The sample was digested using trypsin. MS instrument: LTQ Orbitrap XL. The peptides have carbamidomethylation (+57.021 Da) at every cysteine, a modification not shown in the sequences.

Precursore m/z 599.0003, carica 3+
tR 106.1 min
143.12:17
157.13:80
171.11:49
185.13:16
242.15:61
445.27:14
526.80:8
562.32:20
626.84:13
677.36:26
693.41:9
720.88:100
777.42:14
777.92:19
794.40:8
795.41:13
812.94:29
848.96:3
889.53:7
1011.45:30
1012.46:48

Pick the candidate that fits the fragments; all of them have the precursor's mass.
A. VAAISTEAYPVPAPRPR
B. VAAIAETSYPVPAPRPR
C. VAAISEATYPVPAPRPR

(A)
b and y ions matched to peaks: 12 for A, 9 for B and 10 for C.

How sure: near certain, 99%
Ion assignments: 693.41: y6, 889.53: y8 +PV, 445.27: y8^2+, 526.80: y9^2+ +Y, 562.32: y10^2+ +A, 626.84: y11^2+ +E, 677.36: y12^2+ +T, 720.88: y13^2+ +S, 777.42: y14^2+ +I, 812.94: y15^2+ +A, 171.11: b2 +VA, 242.15: b3 +A, 143.12: a2, 157.13: AI-CO internal, 185.13: AI internal, 777.92: y14^2+ 13C